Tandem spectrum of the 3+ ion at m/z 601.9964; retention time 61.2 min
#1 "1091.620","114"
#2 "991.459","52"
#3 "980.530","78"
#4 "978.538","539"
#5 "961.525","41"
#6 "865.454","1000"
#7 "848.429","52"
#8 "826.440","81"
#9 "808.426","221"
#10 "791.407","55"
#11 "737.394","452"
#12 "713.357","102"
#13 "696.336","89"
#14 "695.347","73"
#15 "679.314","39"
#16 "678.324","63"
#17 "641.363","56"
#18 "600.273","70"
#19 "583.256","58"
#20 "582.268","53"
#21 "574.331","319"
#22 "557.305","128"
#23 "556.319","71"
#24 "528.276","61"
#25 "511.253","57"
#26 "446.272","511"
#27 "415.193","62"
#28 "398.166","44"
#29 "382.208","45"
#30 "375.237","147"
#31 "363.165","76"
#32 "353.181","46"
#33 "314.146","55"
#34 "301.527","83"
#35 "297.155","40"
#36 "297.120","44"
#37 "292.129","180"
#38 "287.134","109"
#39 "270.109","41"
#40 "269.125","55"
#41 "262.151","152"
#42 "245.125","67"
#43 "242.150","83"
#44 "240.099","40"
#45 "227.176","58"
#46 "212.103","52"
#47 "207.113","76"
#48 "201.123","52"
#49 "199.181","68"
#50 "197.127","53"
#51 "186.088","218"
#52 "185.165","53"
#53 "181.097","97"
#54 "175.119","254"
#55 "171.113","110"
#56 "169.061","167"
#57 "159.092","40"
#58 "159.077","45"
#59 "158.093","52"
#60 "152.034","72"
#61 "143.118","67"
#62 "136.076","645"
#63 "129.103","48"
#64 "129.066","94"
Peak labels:
mz,ion
129.066,internal GA
136.076,imm(Y)
143.118,internal LG-CO
158.093,a2
159.077,internal TG
169.061,b2-NH3
171.113,internal LG
175.119,y1
186.088,b2
199.181,internal LL-CO
201.123,internal LS
227.176,internal LL
242.150,internal QL
245.125,y2-NH3
262.151,y2
269.125,b3-H2O
270.109,b3-NH3
287.134,b3
292.129,internal YQ
314.146,internal GQQ
363.165,internal AYQ
375.237,y3
415.193,internal QTGQ
446.272,y4
556.319,y5-H2O
557.305,y5-NH3
574.331,y5
582.268,b6-H2O
600.273,b6
695.347,b7-H2O
696.336,b7-NH3
713.357,b7
737.394,y6
791.407,y7-NH3
808.426,y7
826.440,b8
848.429,y8-NH3
865.454,y8
978.538,y9
1091.620,y10
Best match: GQTGQQLLLGAYQALSR (confident)
Modifications: none
Formula: C78H130N24O25
Monoisotopic mass: 1802.9639 Da
Error: +1.9 ppm
Share of listed intensity explained: 84%
Backbone bonds with an ion: 13 of 16
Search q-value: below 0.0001
Protein: Fumarate reductase/succinate dehydrogenase flavoprotein subunit (OGH68_33750, A0ABY6IG16)
Residues: 170-186
Precursor neutral mass: 1802.967 Da

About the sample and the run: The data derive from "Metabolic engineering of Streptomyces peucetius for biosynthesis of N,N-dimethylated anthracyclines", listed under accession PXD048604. Species sampled: Streptomyces peucetius subsp. caesius. Digestion of the proteins employed trypsin. Peptides were fragmented with HCD and the spectra were recorded on Q Exactive HF.